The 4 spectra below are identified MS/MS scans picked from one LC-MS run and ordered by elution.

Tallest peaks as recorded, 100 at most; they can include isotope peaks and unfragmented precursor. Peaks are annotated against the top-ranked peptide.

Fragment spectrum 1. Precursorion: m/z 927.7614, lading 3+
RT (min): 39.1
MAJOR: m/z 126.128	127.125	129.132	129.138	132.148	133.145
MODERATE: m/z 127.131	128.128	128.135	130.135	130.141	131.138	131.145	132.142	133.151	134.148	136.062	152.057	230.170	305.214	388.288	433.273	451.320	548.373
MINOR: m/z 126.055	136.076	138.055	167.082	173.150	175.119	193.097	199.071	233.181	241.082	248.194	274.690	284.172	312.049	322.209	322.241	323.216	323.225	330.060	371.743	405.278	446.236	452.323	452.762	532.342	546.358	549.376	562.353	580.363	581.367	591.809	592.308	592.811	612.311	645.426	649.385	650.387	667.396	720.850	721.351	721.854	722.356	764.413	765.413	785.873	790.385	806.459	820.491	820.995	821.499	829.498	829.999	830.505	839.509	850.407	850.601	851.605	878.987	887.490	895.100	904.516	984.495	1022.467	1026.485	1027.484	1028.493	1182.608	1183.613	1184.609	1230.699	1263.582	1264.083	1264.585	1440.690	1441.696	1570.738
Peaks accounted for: 126.13 reporter, 127.13 reporter, 127.13 reporter, 128.13 reporter, 128.14 reporter, 129.13 reporter, 129.14 reporter, 130.14 reporter, 130.14 reporter, 131.14 reporter, 131.15 reporter, 132.14 reporter, 132.15 reporter, 133.15 reporter, 133.15 reporter, 134.15 reporter, 136.08 immonium Y, 305.21 cleaved tag, 405.28 a1, 433.27 b1, 451.32 y1, 452.32 y1 isotope, 452.76 b5^2, 532.34 b2, 562.35 y2-H2O, 580.36 y2, 581.37 y2 isotope, 591.81 b7^2, 592.31 b7^2 isotope, 592.81 b7^2 2nd isotope, 649.39 y3-H3PO4, 650.39 y3-H3PO4 isotope, 720.85 b9^2, 721.35 b9^2 isotope, 721.85 b9^2 2nd isotope, 722.36 b9^2 3rd isotope, 764.41 y4-H3PO4, 765.41 y4-H3PO4 isotope, 887.49 b5-NH3, 904.52 b5, 984.50 y6-H3PO4, 1182.61 b7, 1183.61 b7 isotope, 1184.61 b7 2nd isotope, 1440.69 b9, 1441.70 b9 isotope
Proposed sequence: [+304.2071]-QVTRDYDEEEQGYDS[+79.9663]EK[+304.2071] isolated at M+2 98%
Monoisotopic mass: 2778.2519 Da | Observed mass: 2780.262 Da (M+2 peak)

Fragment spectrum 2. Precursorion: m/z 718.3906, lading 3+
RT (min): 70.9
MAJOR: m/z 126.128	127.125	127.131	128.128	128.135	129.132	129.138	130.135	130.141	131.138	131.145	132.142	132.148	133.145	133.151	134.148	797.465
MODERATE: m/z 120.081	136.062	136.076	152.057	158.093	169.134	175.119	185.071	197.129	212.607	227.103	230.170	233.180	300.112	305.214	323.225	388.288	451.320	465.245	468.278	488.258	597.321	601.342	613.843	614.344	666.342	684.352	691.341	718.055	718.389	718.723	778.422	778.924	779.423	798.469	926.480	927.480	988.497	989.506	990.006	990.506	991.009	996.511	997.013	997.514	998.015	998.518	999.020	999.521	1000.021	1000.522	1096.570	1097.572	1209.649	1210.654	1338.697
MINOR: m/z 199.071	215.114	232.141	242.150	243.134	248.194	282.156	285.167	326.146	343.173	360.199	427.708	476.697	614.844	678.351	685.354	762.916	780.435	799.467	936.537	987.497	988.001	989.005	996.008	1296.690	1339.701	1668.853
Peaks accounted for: 126.13 reporter, 127.13 reporter, 127.13 reporter, 128.13 reporter, 128.14 reporter, 129.13 reporter, 129.14 reporter, 130.14 reporter, 130.14 reporter, 131.14 reporter, 131.15 reporter, 132.14 reporter, 132.15 reporter, 133.15 reporter, 133.15 reporter, 134.15 reporter, 136.08 immonium Y, 158.09 y1-NH3, 175.12 y1, 215.11 y2-NH3, 232.14 y2, 305.21 cleaved tag, 343.17 y3-NH3, 360.20 y3, 468.28 b1, 488.26 y4, 597.32 b2, 601.34 y5, 666.34 b3-H2O, 684.35 b3, 685.35 b3 isotope, 797.47 y7, 798.47 y7 isotope, 799.47 y7 2nd isotope, 926.48 b5, 927.48 b5 isotope, 936.54 y8-NH3, 1338.70 y11-H2O, 1339.70 y11-H2O isotope
Proposed sequence: [+304.2071]-YESLELC[+58.0055]RPVLQQGR 90%
Observed mass: 2152.150 Da

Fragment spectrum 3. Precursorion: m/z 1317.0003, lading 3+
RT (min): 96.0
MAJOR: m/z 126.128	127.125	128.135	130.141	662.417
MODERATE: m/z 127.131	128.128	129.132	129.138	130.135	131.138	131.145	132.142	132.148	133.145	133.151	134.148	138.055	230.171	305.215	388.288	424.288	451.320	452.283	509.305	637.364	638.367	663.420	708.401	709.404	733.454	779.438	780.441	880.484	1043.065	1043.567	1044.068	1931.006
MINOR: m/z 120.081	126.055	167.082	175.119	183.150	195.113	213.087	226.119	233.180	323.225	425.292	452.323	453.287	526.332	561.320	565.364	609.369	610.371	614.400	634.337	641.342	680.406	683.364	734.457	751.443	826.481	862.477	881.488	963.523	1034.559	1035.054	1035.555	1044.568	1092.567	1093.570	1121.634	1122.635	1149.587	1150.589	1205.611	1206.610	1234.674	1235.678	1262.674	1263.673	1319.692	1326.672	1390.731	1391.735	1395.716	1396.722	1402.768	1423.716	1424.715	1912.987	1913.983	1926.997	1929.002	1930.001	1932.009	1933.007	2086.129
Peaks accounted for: 120.08 immonium F, 126.13 reporter, 127.13 reporter, 127.13 reporter, 128.13 reporter, 128.14 reporter, 129.13 reporter, 129.14 reporter, 130.14 reporter, 130.14 reporter, 131.14 reporter, 131.15 reporter, 132.14 reporter, 132.15 reporter, 133.15 reporter, 133.15 reporter, 134.15 reporter, 195.11 int. PP, 226.12 int. APG, 305.22 cleaved tag, 424.29 a1, 425.29 a1 isotope, 451.32 y1, 452.28 b1, 452.32 y1 isotope, 453.29 b1 isotope, 509.31 b2, 565.36 y2, 609.37 a3, 610.37 a3 isotope, 637.36 b3, 638.37 b3 isotope, 662.42 y3, 663.42 y3 isotope, 680.41 a4, 683.36 int. PPAFNR, 708.40 b4, 709.40 b4 isotope, 733.45 y4, 734.46 y4 isotope, 751.44 a5, 779.44 b5, 780.44 b5 isotope, 862.48 b6-H2O, 880.48 b6, 881.49 b6 isotope, 963.52 b7-CH4SO, 1034.56 y17-NH3^2, 1035.05 y17-NH3^2 isotope, 1035.56 y17-NH3^2 2nd isotope, 1043.07 y17^2, 1043.57 y17^2 isotope, 1044.07 y17^2 2nd isotope, 1044.57 y17^2 3rd isotope, 1092.57 b8-CH4SO, 1093.57 b8-CH4SO isotope, 1149.59 b9-CH4SO, 1150.59 b9-CH4SO isotope, 1234.67 y9, 1235.68 y9 isotope, 1262.67 b10-CH4SO, 1263.67 b10-CH4SO isotope, 1319.69 b11-CH4SO, 1326.67 b10, 1390.73 b12-CH4SO, 1391.74 b12-CH4SO isotope, 1402.77 y11
Proposed sequence: [+304.2071]-FGQAATM[+15.9949]EGIGAIGGT[+79.9663]PPAFNRPAPGAEFAPNK[+304.2071] isolated at M+2 95% / [+304.2071]-FGQAATM[+15.9949]EGIGAIGGT[+79.9663]PPAFN[+0.9840]RPAPGAEFAPNK[+304.2071] isolated at M+1 5%
Deamidation and a 13C precursor both add about 1 Da.
Monoisotopic mass: 3945.9734 Da | Observed mass: 3947.979 Da (M+2 peak)

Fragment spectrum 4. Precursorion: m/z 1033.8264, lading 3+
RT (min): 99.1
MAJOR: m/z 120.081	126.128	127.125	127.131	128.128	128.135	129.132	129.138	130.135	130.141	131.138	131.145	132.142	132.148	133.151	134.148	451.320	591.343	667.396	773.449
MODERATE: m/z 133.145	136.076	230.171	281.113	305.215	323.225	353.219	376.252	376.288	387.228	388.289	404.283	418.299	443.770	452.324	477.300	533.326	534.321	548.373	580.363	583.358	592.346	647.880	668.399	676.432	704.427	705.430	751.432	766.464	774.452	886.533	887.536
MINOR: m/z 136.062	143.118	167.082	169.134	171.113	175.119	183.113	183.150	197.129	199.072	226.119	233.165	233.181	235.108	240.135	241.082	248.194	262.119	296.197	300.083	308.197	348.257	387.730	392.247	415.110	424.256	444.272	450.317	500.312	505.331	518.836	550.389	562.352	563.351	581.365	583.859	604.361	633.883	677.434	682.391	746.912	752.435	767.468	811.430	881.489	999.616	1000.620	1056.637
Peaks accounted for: 126.13 reporter, 127.13 reporter, 127.13 reporter, 128.13 reporter, 128.14 reporter, 129.13 reporter, 129.14 reporter, 130.14 reporter, 130.14 reporter, 131.14 reporter, 131.15 reporter, 132.14 reporter, 132.15 reporter, 133.15 reporter, 133.15 reporter, 134.15 reporter, 136.08 immonium Y, 305.22 cleaved tag, 348.26 a1, 376.25 b1, 451.32 y1, 452.32 y1 isotope, 477.30 b2, 534.32 b3, 562.35 y2-H2O, 563.35 a4, 580.36 y2, 581.37 y2 isotope, 591.34 b4, 592.35 b4 isotope, 667.40 y3, 668.40 y3 isotope, 676.43 a5, 677.43 a5 isotope, 704.43 b5, 705.43 b5 isotope, 766.46 y4, 767.47 y4 isotope, 881.49 y5
Proposed sequence: [+304.2071]-ATGGLC[+58.0055]LLGAYADSDDDESDVSEK[+304.2071] isolated at M+2 90%
Observed mass: 3098.457 Da (M+2 peak)

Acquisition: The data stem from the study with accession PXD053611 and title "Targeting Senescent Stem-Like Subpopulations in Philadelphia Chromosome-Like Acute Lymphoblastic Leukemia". The sample analysed here came from Mus musculus. Cells were lysed, digested, desalted and labelled with TMT16, then pooled. The pool was separated by high-pH HPLC into 40 fractions concatenated to 20. Phosphopeptides were enriched with TiO2 and analysed on a Q Exactive HF. Experimental condition: run type: fraction series; material: leukemia cells from xenograft; health: CRLF2-rearranged Ph-like B-cell acute lymphoblastic leukemia; treatment: ruxolitinib in vivo; extract: TiO2 phosphopeptide enrichment; mixed channels: ruxolitinib 0, 3, 7, 28, 56 days in two xenograft models; fraction: 9. Peptides were produced with trypsin as the protease. Instrument: Q Exactive HF; fragmentation: HCD.